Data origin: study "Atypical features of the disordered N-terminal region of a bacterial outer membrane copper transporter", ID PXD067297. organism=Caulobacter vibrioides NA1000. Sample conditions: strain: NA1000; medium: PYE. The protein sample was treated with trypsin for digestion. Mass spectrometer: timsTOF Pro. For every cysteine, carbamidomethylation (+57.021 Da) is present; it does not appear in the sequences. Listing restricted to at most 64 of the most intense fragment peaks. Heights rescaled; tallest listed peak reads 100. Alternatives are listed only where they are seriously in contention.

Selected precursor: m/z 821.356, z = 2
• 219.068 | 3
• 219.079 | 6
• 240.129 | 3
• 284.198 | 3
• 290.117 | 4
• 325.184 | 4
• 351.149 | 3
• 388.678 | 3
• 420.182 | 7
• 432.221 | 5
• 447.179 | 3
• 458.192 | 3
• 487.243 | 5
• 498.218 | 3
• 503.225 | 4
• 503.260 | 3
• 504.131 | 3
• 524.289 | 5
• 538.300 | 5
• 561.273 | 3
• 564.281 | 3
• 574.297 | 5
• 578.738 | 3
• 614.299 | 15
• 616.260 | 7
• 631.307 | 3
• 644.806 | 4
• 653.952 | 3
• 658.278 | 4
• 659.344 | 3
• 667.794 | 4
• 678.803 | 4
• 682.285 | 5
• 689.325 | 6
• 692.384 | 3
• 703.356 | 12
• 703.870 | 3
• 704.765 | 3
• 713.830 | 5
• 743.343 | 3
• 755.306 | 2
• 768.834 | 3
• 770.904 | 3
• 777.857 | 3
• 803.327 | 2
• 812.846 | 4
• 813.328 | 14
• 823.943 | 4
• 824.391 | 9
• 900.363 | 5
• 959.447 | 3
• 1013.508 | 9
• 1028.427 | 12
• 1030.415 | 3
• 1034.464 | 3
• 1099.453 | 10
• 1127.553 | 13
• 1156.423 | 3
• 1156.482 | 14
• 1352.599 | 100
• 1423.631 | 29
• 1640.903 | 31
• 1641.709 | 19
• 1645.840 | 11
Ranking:
#1 SMAPVGAGASMADMM[Oxidation]AK (confidence 0.50)
#2 SMAPVGAGASMADM[Oxidation]MAK (confidence 0.45)
The doubt is over which residue is modified.
Peak labels (best match): b2 (219.08) | b3 (290.12) | internal APVG (325.18) | y12++ (578.74) | b7 (614.30) | y14-H2O++ (667.79) | y6 (682.29) | y16-H2O++ (768.83) | y16++ (777.86) | precursor-NH3++ (812.85) | y7 (813.33) | y8 (900.36) | y10 (1028.43) | y11 (1099.45) | y12 (1156.48) | y14 (1352.60) | y15 (1423.63) | precursor (1641.71)